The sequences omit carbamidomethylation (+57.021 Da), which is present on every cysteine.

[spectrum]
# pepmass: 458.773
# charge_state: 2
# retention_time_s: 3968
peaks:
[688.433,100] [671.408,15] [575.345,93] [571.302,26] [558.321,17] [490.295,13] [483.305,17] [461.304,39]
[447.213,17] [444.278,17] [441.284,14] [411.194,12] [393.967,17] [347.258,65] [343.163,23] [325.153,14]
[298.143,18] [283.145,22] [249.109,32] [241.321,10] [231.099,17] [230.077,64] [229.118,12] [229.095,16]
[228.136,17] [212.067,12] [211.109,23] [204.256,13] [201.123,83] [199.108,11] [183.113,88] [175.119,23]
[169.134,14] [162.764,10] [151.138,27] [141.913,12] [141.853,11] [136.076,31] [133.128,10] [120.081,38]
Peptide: EVLNNPVK(+4.03)
P(correct): 99%
Competing matches: none found
Mods: a SILAC label on K8; Monoisotopic mass: 915.5327 Da; Backbone bonds with an ion: 5 of 7; Protein: Pre-mRNA-splicing factor CWC25 homolog (CWC25, Q9NXE8); Protein positions: 152-159; Protein's organism: Homo sapiens; Neutral mass: 915.531 Da; Stretches of unproven order: E1-V2, P6-V7
Matched peaks:
133.128  y1-H2O
151.138  y1
201.123  a2
211.109  b2-H2O
228.136  internal LN
229.095  internal NN
229.118  b2
347.258  y3
444.278  y4-NH3
461.304  y4
558.321  y5-NH3
575.345  y5
671.408  y6-NH3
688.433  y6

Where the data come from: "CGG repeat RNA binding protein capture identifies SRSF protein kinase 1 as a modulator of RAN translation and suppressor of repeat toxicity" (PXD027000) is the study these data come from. The sample originates from Homo sapiens. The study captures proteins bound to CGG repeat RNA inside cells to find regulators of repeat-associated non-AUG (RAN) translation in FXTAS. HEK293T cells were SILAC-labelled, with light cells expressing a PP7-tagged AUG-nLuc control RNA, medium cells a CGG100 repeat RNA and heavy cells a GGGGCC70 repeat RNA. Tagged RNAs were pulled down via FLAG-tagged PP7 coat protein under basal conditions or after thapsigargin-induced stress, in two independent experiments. Sample conditions: strain: HEK293T; material: cells; extract: FLAG pull-down of PP7-tagged RNA. Digestion enzyme: trypsin. Acquisition: HCD on Orbitrap Fusion.